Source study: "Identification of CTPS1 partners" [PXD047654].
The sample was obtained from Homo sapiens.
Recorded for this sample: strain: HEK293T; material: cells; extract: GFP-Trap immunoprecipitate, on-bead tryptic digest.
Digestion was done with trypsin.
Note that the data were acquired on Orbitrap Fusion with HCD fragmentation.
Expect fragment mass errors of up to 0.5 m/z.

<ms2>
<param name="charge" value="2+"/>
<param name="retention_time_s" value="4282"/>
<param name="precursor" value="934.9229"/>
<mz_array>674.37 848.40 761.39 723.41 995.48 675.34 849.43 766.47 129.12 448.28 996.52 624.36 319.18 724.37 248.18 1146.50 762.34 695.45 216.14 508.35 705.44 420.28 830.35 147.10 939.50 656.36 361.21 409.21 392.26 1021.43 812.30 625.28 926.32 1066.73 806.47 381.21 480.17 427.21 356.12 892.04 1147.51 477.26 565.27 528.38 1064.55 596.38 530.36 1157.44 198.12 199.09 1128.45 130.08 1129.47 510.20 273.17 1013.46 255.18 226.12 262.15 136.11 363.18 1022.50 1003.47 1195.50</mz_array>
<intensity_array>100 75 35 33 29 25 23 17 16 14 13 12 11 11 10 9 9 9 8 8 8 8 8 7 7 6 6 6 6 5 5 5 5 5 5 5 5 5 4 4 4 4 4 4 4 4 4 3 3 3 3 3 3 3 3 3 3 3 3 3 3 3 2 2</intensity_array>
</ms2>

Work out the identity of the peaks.
- y_1-H2O, 129.12
- y_1, 147.10
- b_2-H2O, 198.12
- b_2, 216.14
- y_2, 248.18
- b_3-H2O, 255.18
- b_3, 273.17
- y_3, 319.18
- a_4, 392.26
- b_4, 420.28
- y_4, 448.28
- b_5, 477.26
- a_6, 596.38
- b_6, 624.36
- b_6 M+1, 625.28
- y_6-H2O, 656.36
- y_6, 674.37
- y_6 M+1, 675.34
- a_7, 695.45
- b_7-H2O, 705.44
- b_7, 723.41
- b_7 M+1, 724.37
- y_7, 761.39
- y_7 M+1, 762.34
- y_8-H2O, 830.35
- y_8, 848.40
- y_8 M+1, 849.43
- y_9, 995.48
- y_9 M+1, 996.52
- b_9-H2O, 1003.47
- b_9, 1021.43
- b_9 M+1, 1022.50
- y_10-H2O, 1128.45
- y_10, 1146.50
- y_10 M+1, 1147.51
- b_11, 1195.50

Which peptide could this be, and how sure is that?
{"SKGFGFVC[+47.9847]FSSPEEATK": "fairly high"}

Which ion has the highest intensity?
The peak at m/z 674.37 is the ion y_6, which here means the last 6 residues (PEEATK), charge 1+.

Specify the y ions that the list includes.
y1, y2, y3, y4, y6, y7, y8, y9 and y10.